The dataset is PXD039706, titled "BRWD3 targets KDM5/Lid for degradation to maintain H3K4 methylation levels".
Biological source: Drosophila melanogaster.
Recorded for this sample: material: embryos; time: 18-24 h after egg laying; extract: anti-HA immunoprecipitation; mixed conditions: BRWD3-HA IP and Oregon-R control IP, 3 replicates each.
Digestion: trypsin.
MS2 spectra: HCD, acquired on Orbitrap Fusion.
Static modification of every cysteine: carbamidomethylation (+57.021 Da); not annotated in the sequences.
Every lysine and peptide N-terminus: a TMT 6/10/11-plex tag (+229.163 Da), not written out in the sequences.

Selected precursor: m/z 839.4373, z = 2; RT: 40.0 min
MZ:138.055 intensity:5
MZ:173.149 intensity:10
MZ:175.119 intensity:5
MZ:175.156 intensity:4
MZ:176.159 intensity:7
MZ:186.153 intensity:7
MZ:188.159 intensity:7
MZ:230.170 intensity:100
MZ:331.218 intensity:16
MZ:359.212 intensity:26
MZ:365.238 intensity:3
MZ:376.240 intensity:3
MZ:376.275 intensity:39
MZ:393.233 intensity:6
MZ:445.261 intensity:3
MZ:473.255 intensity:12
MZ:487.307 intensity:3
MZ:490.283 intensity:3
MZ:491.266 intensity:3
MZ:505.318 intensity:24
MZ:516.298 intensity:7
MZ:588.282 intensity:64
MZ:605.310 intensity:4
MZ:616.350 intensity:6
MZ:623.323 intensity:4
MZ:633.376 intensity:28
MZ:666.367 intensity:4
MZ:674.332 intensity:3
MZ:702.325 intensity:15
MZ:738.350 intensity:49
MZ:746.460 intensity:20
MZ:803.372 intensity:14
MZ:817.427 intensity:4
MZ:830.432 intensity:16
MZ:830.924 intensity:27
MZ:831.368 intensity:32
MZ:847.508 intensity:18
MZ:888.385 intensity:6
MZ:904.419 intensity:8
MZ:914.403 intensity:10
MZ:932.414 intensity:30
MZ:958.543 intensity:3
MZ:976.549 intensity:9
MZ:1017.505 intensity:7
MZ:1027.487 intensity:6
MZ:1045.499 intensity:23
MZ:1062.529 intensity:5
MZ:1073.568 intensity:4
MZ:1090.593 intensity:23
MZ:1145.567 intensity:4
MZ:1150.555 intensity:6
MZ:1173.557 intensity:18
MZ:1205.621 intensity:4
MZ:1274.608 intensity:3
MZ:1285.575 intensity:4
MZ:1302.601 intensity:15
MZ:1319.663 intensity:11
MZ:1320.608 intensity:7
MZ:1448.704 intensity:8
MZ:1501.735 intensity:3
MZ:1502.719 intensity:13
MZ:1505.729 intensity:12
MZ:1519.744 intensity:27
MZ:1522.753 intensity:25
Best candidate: ENDNETLQEK
How sure: confident
Molecular formula: C64[13C]8H118N16[15N]2O27
Error: -1.3 ppm
Backbone bonds with an ion: 9 of 9
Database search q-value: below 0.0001
Interpreted peaks: cleaved tag (230.170) | a1 (331.218) | b1 (359.212) | y1 (376.275) | a2 (445.261) | b2 (473.255) | y2-H2O (487.307) | y2 (505.318) | b3 (588.282) | y3-NH3 (616.350) | y3 (633.376) | a4 (674.332) | b4 (702.325) | y4 (746.460) | a5 (803.372) | parent-H2O^2+ (830.432) | parent-NH3^2+ (830.924) | b5 (831.368) | y5 (847.508) | a6 (904.419) | b6-H2O (914.403) | b6 (932.414) | y6-H2O (958.543) | y6 (976.549) | a7 (1017.505) | b7-H2O (1027.487) | b7 (1045.499) | y7-NH3 (1073.568) | y7 (1090.593) | a8 (1145.567) | b8 (1173.557) | y8 (1205.621) | a9 (1274.608) | b9-NH3 (1285.575) | b9 (1302.601) | y9 (1319.663)